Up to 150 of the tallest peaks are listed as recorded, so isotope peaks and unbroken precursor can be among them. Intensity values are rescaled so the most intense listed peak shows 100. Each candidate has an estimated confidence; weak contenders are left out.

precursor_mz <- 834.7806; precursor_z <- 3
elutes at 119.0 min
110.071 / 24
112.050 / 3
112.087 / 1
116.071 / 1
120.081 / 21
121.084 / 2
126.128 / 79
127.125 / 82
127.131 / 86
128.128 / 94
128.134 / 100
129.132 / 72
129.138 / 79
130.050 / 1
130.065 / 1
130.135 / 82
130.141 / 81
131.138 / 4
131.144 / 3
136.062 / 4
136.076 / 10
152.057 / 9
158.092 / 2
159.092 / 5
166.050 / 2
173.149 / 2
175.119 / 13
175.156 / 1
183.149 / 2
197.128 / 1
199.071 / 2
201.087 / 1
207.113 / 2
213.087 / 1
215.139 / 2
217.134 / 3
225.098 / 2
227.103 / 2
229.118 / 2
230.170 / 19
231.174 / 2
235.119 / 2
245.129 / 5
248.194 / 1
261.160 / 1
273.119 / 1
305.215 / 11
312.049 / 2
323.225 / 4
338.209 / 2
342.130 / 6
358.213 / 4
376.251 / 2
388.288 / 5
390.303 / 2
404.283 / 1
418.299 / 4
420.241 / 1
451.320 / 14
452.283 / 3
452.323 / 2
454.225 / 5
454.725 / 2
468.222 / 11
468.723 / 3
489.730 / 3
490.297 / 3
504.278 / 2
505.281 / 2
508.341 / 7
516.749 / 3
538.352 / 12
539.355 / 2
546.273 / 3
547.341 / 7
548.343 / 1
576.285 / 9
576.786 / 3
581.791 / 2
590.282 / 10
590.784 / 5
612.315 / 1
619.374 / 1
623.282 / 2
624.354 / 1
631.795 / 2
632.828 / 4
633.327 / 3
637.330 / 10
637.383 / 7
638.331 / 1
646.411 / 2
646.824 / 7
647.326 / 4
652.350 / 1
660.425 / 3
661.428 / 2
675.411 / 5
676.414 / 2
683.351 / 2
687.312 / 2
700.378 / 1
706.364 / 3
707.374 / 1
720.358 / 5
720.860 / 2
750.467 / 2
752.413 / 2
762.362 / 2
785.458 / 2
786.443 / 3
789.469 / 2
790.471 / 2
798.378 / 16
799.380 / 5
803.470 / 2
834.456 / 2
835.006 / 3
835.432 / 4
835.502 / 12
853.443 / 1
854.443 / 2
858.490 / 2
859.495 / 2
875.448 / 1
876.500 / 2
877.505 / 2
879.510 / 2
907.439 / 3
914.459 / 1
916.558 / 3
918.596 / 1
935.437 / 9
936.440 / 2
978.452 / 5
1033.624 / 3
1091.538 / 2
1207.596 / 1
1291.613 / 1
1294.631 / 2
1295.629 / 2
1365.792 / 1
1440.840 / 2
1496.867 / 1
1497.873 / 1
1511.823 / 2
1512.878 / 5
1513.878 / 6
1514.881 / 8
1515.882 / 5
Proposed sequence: (tmtpro)-FC(cam)ADHPFLFFIQHSK(tmtpro) (almost certain)
Molecular formula: C107[13C]14H174N24[15N]4O27S
Monoisotopic mass: 2501.3175 Da
Error: +1.0 ppm
Intensity explained: 75%
Precursor neutral mass: 2501.320 Da
Stretches of unproven order: none
Fragment matches:
immonium H: 110.07
immonium F: 120.08
immonium F isotope: 121.08
tag reporter: 126.13
tag reporter: 127.13
tag reporter: 127.13
tag reporter: 128.13
tag reporter: 128.13
tag reporter: 129.13
tag reporter: 129.14
tag reporter: 130.14
tag reporter: 130.14
tag reporter: 131.14
tag reporter: 131.14
intact tag: 305.22
y3^2: 338.21
internal PFL: 358.21
y1: 451.32
b1: 452.28
y1 isotope: 452.32
b5^2: 468.22
b5^2 isotope: 468.72
internal PFLF: 505.28
b6^2: 516.75
y2: 538.35
y2 isotope: 539.36
b7^2: 590.28
b7^2 isotope: 590.78
b2: 612.32
b8^2: 646.82
b8^2 isotope: 647.33
internal PFLFF: 652.35
y3: 675.41
y3 isotope: 676.41
b3: 683.35
b9^2: 720.36
b9^2 isotope: 720.86
y4-H2O: 785.46
y4-NH3: 786.44
b4: 798.38
b4 isotope: 799.38
y4: 803.47
a5: 907.44
b12^2: 914.46
y5: 916.56
b5: 935.44
b5 isotope: 936.44
Probably co-isolated: (tmtpro)-K(tmtpro)VFDK(tmtpro)YMTISGFQIEETIDR [z=4] - y1 175.12, y4 504.28, y6 762.36, y7 875.45, y10 1207.60, y11 1294.63

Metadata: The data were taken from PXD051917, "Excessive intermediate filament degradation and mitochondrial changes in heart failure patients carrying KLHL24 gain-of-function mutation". The analysed material came from Homo sapiens. Proteins were cut into peptides with trypsin. Instrument: Orbitrap Exploris 480 (fragmentation by HCD).